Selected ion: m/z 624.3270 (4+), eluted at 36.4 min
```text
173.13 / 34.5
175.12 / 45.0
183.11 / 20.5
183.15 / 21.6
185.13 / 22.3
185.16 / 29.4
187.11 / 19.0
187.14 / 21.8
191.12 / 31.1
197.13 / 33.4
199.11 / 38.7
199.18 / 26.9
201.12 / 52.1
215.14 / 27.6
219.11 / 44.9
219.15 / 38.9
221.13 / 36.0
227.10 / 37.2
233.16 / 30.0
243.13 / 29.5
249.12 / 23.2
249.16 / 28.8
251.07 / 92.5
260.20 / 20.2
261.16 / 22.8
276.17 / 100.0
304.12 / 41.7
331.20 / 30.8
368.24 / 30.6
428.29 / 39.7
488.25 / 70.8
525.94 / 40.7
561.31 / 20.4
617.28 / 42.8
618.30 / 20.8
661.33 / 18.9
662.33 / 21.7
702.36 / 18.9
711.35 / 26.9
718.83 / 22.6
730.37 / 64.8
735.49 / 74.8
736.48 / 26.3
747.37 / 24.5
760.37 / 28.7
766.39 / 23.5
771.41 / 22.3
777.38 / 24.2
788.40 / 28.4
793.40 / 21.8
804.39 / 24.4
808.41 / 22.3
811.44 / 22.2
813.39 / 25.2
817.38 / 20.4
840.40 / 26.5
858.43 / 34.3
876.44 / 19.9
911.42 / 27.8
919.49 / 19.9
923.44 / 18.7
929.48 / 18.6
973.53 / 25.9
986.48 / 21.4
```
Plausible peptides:
1. FAIFTKPNYQGLQQQLEPDTR (high, 90%)
PTMs: none
Elemental formula: C113H172N30O34
Bonds covered: 9 of 20
Neutral mass: 2493.279 Da
Residues whose order the peaks leave open: F1-A2, I3-N8, Y9-Q13, P18-D19
Ions assigned:
```text
173.13 / 34.5 "unassigned"
175.12 / 45.0 "y1"
183.11 / 20.5 "unassigned"
183.15 / 21.6 "unassigned"
185.13 / 22.3 "unassigned"
185.16 / 29.4 "unassigned"
187.11 / 19.0 "unassigned"
187.14 / 21.8 "unassigned"
191.12 / 31.1 "a2"
197.13 / 33.4 "unassigned"
199.11 / 38.7 "unassigned"
199.18 / 26.9 "unassigned"
201.12 / 52.1 "unassigned"
215.14 / 27.6 "unassigned"
219.11 / 44.9 "b2"
219.15 / 38.9 "unassigned"
221.13 / 36.0 "unassigned"
227.10 / 37.2 "unassigned"
233.16 / 30.0 "unassigned"
243.13 / 29.5 "unassigned"
249.12 / 23.2 "unassigned"
249.16 / 28.8 "unassigned"
251.07 / 92.5 "unassigned"
260.20 / 20.2 "unassigned"
261.16 / 22.8 "unassigned"
276.17 / 100.0 "y2"
304.12 / 41.7 "unassigned"
331.20 / 30.8 "unassigned"
368.24 / 30.6 "unassigned"
428.29 / 39.7 "unassigned"
488.25 / 70.8 "y4"
525.94 / 40.7 "unassigned"
561.31 / 20.4 "unassigned"
617.28 / 42.8 "y5"
618.30 / 20.8 "unassigned"
661.33 / 18.9 "unassigned"
662.33 / 21.7 "unassigned"
702.36 / 18.9 "unassigned"
711.35 / 26.9 "unassigned"
718.83 / 22.6 "unassigned"
730.37 / 64.8 "y6"
735.49 / 74.8 "unassigned"
736.48 / 26.3 "unassigned"
747.37 / 24.5 "unassigned"
760.37 / 28.7 "unassigned"
766.39 / 23.5 "unassigned"
771.41 / 22.3 "unassigned"
777.38 / 24.2 "unassigned"
788.40 / 28.4 "y13^2"
793.40 / 21.8 "unassigned"
804.39 / 24.4 "unassigned"
808.41 / 22.3 "unassigned"
811.44 / 22.2 "unassigned"
813.39 / 25.2 "unassigned"
817.38 / 20.4 "unassigned"
840.40 / 26.5 "unassigned"
858.43 / 34.3 "y7"
876.44 / 19.9 "unassigned"
911.42 / 27.8 "unassigned"
919.49 / 19.9 "b8"
923.44 / 18.7 "unassigned"
929.48 / 18.6 "unassigned"
973.53 / 25.9 "unassigned"
986.48 / 21.4 "y8"
```

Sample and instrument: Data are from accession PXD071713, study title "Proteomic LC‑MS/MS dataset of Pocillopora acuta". The sample was prepared from Pocillopora acuta. Conditions of this sample: material: whole larvae (pool of 10); time: planula larva. Proteins were cut into peptides with trypsin. Measured on Q Exactive HF (HCD).